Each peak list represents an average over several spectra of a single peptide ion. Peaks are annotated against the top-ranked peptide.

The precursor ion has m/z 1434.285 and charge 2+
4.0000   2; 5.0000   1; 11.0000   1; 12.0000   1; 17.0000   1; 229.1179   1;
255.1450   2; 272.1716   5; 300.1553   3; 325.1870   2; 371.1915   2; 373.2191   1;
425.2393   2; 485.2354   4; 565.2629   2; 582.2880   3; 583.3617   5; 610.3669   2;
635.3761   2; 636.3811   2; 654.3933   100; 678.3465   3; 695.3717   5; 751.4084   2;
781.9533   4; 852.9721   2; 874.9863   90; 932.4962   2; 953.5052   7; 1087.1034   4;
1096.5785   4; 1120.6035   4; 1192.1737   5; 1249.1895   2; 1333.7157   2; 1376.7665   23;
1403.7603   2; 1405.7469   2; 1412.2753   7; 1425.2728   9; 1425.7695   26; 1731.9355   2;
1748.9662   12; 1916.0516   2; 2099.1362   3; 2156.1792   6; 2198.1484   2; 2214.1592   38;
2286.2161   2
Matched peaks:
y2 +PR: 272.1716
y3 +T: 373.2191
y5 +PL: 583.3617
y6 +A: 654.3933
y9 +PSD: 953.5052
y15++: 781.9533
y17 +GE: 1748.9662
y17++: 874.9863
y18++ +D: 932.4962
y21++ +PVL: 1087.1034
y23++ +PI: 1192.1737
y24++ +N: 1249.1895
y27++ +LAA: 1376.7665
b2 +DL: 229.1179
b3 +A: 300.1553
b4 +A: 371.1915
b5 +N: 485.2354
b6 +P: 582.2880
b7 +I: 695.3717
b21: 2099.1362
b22 +D: 2214.1592
y2-NH3: 255.1450
y6-H2O: 636.3811
y7-H2O: 751.4084
y13-NH3: 1333.7157
y17-NH3: 1731.9355
y21-NH3: 2156.1792
b6-NH3: 565.2629
b7-NH3: 678.3465
p-H2O++: 1425.2728
p-NH3++: 1425.7695
int. NPI: 325.1870
int. PVLD: 425.2393
int. PIPVLD: 635.3761
Best match: DLAANPIPVLDGELVGALRPSDAPLTPR (near certain, 99%)
Modifications: none
Monoisotopic mass: 2866.5553 Da
Matched intensity: 91%
Protein match: FMN-dependent NADH:quinone oxidoreductase (azoR, P41407)
Residues: 42-69
Protein's organism: Escherichia coli
Order not shown by the fragments: P8-L10, G12-E13, L14-R19, P20-S21, P24-L25, P27-R28

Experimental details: In terms of species, the sample is from Escherichia coli. Method used for fragmentation: HCD.